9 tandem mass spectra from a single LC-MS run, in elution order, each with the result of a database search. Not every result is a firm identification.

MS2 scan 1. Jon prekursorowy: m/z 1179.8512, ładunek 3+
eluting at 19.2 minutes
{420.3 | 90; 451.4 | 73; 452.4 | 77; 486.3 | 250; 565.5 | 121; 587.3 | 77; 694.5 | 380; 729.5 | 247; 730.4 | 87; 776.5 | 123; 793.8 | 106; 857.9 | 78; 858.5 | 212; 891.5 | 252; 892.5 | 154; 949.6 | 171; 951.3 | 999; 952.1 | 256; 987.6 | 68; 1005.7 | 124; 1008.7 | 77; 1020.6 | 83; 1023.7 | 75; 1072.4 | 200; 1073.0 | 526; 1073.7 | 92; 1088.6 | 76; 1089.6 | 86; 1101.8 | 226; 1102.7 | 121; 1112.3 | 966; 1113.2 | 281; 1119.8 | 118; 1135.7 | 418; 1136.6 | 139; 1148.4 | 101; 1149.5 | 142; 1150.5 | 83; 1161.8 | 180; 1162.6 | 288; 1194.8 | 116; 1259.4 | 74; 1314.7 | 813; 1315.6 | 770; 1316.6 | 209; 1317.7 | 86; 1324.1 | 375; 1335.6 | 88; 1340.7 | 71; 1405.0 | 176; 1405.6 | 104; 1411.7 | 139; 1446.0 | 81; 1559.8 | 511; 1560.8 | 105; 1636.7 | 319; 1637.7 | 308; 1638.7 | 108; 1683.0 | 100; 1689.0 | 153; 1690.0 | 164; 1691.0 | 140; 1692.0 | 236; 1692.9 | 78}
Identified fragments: no assignments
Plausible peptides: none found

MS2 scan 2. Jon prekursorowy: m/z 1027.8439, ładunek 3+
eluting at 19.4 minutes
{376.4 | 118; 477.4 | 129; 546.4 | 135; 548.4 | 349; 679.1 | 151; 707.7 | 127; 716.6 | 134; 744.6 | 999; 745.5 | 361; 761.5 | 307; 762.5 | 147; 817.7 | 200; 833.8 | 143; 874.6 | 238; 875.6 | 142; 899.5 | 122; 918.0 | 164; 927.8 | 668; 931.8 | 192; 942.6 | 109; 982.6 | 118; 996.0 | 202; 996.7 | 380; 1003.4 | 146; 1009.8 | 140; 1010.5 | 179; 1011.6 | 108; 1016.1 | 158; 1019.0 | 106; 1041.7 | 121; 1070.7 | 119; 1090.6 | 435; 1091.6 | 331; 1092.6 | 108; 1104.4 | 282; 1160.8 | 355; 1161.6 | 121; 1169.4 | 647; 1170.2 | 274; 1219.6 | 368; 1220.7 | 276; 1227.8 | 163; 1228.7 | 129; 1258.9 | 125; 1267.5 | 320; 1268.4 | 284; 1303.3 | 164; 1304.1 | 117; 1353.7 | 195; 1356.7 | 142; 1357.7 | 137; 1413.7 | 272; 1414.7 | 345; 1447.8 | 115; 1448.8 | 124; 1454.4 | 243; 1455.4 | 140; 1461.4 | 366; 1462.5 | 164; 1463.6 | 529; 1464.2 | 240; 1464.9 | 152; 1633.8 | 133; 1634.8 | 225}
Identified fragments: no assignments
Plausible peptides: no confident match

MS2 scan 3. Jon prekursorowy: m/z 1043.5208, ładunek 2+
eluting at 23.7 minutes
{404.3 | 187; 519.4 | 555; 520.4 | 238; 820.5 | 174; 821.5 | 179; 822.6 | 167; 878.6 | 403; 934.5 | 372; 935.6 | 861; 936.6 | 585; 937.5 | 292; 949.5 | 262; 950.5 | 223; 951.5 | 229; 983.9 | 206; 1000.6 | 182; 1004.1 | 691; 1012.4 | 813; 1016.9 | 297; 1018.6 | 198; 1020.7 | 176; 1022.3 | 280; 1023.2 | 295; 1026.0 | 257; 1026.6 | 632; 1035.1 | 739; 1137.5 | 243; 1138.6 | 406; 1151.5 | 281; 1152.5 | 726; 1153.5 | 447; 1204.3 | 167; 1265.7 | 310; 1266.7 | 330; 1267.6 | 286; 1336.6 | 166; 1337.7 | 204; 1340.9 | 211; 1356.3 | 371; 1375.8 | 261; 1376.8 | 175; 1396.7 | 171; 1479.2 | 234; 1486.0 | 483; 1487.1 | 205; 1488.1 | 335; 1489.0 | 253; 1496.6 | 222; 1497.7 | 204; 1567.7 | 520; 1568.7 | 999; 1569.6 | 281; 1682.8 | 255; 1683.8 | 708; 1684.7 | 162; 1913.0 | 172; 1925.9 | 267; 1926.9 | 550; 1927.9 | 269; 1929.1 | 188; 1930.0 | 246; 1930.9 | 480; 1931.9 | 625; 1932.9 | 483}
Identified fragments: no assignments
Plausible peptides: no reliable match

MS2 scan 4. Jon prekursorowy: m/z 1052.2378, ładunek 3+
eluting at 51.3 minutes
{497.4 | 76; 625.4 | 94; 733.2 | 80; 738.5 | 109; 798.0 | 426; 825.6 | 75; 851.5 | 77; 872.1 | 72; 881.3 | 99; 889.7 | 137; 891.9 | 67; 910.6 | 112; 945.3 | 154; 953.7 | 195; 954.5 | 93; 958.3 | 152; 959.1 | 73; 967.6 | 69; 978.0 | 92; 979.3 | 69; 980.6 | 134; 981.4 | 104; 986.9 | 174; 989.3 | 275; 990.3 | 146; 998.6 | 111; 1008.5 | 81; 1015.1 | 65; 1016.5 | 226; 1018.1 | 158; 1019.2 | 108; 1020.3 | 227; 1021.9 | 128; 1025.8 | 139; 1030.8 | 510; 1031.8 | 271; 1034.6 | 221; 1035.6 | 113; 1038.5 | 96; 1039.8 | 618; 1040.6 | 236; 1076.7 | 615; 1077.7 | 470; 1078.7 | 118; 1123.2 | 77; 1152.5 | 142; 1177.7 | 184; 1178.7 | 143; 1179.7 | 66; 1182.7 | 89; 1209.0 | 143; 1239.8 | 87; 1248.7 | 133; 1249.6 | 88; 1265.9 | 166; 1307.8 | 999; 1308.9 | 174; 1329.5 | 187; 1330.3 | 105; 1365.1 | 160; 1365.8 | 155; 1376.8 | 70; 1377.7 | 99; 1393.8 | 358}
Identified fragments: 497.4 [y5]; 625.4 [y6 +Q]; 738.5 [y7 +L]; 851.5 [y8 +L]; 1076.7 [y11 +PGA]; 1177.7 [y12 +T]; 1248.7 [y13 +A]; 1377.7 [y14 +Q[+0.9840]]; 986.9 [y21(2+)]; 1030.8 [y22(2+) +S]; 1123.2 [y25(2+) +GAG]; 910.6 [b5]; 967.6 [b6 +G]; 1038.5 [b7 +A]; 1182.7 [b9 +GS]; 1239.8 [b10 +G]; 733.2 [b13(2+) +PGA]; 825.6 [b15(2+) +GQ]; 889.7 [b16(2+) +Q]; 1039.8 [b19(2+) +Q[+0.9840]AT]; 1265.9 [b24(2+)]; 1365.1 [b26(2+) +QA]; 945.3 [b17-H2O(2+)]; 980.6 [b18-H2O(2+)]; 1393.8 [b12 or b27(2+)]; 1077.7 [y11 iso1]; 1178.7 [y12 iso1]; 1249.6 [y13 iso1]
Plausible peptides:
#1 [+304.2071]-HELLLGAGSGPGAGQQQ[+0.9840]ATPGALLQAGPPR	45%
#2 [+304.2071]-HELLLGAGSGPGAGQQ[+0.9840]QATPGALLQAGPPR	30%
#3 [+304.2071]-HELLLGAGSGPGAGQ[+0.9840]QQATPGALLQAGPPR	15%
The peaks do not settle the modification site.

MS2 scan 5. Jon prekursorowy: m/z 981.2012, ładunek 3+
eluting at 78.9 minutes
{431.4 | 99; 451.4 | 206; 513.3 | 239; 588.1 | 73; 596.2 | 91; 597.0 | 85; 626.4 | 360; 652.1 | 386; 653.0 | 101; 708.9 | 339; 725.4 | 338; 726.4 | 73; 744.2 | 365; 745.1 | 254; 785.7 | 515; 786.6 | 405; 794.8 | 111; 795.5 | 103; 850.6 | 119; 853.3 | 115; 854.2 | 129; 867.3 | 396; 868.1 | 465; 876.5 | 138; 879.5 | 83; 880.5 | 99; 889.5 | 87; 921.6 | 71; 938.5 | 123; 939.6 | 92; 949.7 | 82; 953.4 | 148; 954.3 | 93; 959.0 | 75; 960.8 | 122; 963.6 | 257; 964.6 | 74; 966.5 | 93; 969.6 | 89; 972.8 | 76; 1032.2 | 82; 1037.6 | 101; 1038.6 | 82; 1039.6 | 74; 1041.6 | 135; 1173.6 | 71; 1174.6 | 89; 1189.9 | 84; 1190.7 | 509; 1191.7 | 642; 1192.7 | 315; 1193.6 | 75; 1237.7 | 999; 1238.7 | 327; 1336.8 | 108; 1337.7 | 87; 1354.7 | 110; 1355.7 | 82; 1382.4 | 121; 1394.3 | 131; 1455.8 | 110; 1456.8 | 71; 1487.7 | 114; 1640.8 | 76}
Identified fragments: 451.4 [y1 +K[+304.2071]]; 879.5 [y5]; 1190.7 [y8 +PDV]; 953.4 [y14(2+)]; 938.5 [b5]; 1037.6 [b6 +V]; 1174.6 [b7 +H]; 588.1 [b7(2+)]; 708.9 [b9(2+) +Q[+0.9840]L]; 1487.7 [b10 +A]; 876.5 [b12(2+) +TY]; 1032.2 [b15(2+) +PDV]; 1189.9 [b18(2+) +NNS]; 1336.8 [y9-NH3]; 744.2 [y17(3+) or b10(2+)]; 939.6 [b5 iso1]; 1038.6 [b6 iso1]; 1337.7 [y9-NH3 iso1]
Plausible peptides:
#1 [+304.2071]-EYDLIVHQ[+0.9840]LATYPDVNNSIK[+304.2071]	70%
#2 [+304.2071]-EYDLIVHQLATYPDVNN[+0.9840]SIK[+304.2071]	10%
#3 [+304.2071]-EYDLIVHQLATYPDVN[+0.9840]NSIK[+304.2071]	5%
The peaks do not settle the modification site.

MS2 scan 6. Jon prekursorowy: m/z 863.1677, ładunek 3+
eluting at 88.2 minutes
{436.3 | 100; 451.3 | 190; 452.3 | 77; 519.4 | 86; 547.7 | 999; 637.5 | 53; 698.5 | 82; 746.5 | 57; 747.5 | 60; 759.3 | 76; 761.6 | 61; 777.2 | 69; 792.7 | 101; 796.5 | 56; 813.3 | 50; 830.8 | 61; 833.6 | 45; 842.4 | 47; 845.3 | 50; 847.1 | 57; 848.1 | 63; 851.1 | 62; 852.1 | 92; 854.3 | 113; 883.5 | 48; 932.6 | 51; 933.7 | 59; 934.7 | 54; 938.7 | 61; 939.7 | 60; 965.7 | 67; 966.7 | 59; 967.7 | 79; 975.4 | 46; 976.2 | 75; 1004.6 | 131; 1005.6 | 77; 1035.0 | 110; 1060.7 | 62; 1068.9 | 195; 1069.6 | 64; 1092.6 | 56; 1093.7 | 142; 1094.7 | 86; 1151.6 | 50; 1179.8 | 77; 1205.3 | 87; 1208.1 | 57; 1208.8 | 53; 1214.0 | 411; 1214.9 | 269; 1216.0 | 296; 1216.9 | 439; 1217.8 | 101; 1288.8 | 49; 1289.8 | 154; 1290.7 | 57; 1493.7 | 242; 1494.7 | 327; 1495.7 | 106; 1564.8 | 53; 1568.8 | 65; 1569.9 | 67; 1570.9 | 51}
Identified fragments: 451.3 [y1 +K[+304.2071]]; 883.5 [y2 +K[+304.2071]]; 1093.7 [y4 +PL]; 547.7 [y4(2+)]; 1208.8 [y5 +D]; 792.7 [y8(2+) +FLN[+0.9840]]; 1035.0 [y12(2+)]; 1092.6 [y13(2+) +D]; 519.4 [b2 +[+304.2071]-VD]; 746.5 [b4 +NL]; 1004.6 [b6 +EE]; 1151.6 [b7 +F]; 1494.7 [b10 +LN[+0.9840]D]; 796.5 [b11(2+) +P]; 1068.9 [b13(2+) +LK[+304.2071]]; 452.3 [y1 iso1]; 1005.6 [b6 iso1]; 1094.7 [y4 iso1]; 1495.7 [b10 iso1]
Plausible peptides:
#1 [+304.2071]-VDNLEEFLN[+0.9840]DPLK[+304.2071]K[+304.2071]	80%
#2 [+304.2071]-VDNLEEFLNDPLK[+304.2071]K[+304.2071] as its M+1 isotope	10%
The 1 Da shift has two readings: isotope or deamidation.

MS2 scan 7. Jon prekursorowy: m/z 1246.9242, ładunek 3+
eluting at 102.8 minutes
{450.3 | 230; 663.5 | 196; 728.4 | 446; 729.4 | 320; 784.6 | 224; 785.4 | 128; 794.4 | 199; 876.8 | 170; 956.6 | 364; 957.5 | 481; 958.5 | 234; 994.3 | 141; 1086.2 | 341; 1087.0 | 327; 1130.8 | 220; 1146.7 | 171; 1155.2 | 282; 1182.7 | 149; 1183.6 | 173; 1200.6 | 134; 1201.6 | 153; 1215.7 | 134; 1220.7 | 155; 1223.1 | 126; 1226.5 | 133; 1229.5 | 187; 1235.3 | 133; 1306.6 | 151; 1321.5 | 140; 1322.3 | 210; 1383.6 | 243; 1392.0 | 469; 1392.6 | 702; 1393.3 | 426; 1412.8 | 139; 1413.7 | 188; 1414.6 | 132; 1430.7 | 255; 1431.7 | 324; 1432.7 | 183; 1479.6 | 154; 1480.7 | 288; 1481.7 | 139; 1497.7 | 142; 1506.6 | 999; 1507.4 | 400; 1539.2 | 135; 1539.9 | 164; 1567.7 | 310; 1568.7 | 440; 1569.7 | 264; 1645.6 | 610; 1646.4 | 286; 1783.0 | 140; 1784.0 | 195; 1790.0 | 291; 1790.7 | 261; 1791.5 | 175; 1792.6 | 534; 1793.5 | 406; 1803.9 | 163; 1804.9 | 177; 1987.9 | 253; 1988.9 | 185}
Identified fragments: no assignments
Plausible peptides: no peptide assigned

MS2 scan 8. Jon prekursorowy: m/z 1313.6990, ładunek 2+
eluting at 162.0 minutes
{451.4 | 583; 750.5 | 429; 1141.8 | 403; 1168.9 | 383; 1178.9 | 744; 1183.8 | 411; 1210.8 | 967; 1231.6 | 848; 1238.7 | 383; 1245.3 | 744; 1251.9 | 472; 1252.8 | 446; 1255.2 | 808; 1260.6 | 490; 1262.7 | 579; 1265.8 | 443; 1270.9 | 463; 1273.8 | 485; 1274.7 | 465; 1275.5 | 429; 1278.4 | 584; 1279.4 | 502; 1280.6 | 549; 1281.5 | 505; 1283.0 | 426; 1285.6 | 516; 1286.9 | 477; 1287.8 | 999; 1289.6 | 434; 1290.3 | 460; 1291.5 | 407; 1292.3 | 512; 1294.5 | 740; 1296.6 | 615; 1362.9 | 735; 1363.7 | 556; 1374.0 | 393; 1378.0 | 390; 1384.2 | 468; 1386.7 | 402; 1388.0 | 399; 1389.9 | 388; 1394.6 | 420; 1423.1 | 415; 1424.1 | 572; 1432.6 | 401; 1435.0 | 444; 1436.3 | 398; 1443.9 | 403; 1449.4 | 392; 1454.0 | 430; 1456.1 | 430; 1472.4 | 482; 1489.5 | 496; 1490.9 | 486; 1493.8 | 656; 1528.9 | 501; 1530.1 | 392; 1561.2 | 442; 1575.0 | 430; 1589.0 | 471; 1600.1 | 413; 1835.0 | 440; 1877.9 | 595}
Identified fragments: no assignments
Plausible peptides: not identified

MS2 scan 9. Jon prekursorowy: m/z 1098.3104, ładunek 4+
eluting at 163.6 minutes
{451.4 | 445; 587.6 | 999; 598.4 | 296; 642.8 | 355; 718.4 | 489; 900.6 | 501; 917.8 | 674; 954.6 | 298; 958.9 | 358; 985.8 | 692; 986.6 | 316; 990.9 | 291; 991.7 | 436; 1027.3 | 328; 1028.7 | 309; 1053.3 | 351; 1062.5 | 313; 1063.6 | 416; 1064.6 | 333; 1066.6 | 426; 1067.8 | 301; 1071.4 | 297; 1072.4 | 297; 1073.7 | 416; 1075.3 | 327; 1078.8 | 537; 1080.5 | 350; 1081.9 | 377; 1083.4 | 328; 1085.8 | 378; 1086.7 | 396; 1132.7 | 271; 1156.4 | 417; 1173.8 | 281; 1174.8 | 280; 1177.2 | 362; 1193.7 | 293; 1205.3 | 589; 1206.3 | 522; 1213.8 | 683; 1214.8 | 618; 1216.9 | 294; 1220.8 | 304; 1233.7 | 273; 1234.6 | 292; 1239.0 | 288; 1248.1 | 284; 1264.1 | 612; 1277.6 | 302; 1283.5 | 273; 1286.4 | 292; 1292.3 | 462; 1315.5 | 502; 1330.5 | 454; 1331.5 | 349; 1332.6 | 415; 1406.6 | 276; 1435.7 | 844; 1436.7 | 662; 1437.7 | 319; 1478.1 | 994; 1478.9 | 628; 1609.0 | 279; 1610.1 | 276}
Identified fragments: 451.4 [y1 +K[+304.2071]]; 598.4 [y2 +F]; 1173.8 [y7]; 917.8 [y13(2+)]; 1156.4 [y17(2+)]; 1248.1 [y19(2+) +AI]; 1478.1 [y23(2+)]; 985.8 [y23(3+)]; 1028.7 [y24(3+) +E]; 1063.6 [b7]; 1435.7 [b10 +ENE]; 1205.3 [b19(2+)]; 1609.0 [b26(2+)]; 1064.6 [b7 iso1]; 1436.7 [b10 iso1]
Plausible peptides:
#1 [+304.2071]-GIAEEQMENEPQFSAIMQAFGQSFLQPDIHLFK[+304.2071] as its M+1 isotope	70%
#2 [+304.2071]-GIAEEQMENEPQFSAIMQAFGQ[+0.9840]SFLQPDIHLFK[+304.2071]	5%
#3 [+304.2071]-GIAEEQMENEPQFSAIMQAFGQSFLQ[+0.9840]PDIHLFK[+304.2071]	5%
#4 something else	20%

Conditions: The sample under study is from Homo sapiens. The digesting enzyme was trypsin. The fragmentation method was CID, and the measurements were made on Orbitrap Fusion Lumos. Expect fragment mass errors of up to 0.5 m/z.